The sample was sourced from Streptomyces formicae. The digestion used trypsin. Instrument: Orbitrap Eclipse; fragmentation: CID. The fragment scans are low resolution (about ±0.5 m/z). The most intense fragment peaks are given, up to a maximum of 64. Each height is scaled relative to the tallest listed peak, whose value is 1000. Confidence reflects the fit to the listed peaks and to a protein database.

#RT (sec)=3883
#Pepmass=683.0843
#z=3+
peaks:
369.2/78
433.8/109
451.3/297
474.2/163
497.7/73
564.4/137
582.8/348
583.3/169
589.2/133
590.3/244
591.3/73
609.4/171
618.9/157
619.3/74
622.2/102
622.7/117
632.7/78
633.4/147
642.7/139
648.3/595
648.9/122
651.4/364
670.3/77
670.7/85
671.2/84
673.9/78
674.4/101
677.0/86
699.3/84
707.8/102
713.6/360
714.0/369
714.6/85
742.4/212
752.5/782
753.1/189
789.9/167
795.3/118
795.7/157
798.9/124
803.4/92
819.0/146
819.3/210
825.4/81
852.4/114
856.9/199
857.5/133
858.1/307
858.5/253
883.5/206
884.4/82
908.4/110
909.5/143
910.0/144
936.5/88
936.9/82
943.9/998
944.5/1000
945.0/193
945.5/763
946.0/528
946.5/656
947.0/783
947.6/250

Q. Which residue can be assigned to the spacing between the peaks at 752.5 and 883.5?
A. The match is methionine (M): gap 131.0, residue mass 131.0.

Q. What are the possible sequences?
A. [+304.2071]-K[+304.2071]EQGLMTSIK[+304.2071]
Est. probability: 0.99
Alternative assignments: n/a

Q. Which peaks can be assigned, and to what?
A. 752.5 (y4) | 648.3 (b6++) | 651.4 (y3) | 582.8 (b5++) | 451.3 (y1) | 742.4 (b8++) | 883.5 (y5) | 633.4 (y3-H2O) | 564.4 (y2) | 798.9 (b9++) | 884.4 (y5 M+1) | 369.2 (b1++) | 497.7 (b3++)

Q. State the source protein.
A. ATP synthase subunit alpha (atpA, A0A291QG55), residues 479 to 488.

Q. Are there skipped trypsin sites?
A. The enzyme failed to cut after K1, giving a count of 1.

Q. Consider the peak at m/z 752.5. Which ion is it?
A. Ion: y4. m/z: 752.5. Corresponds to the last 4 residues (TSIK), charge 1+.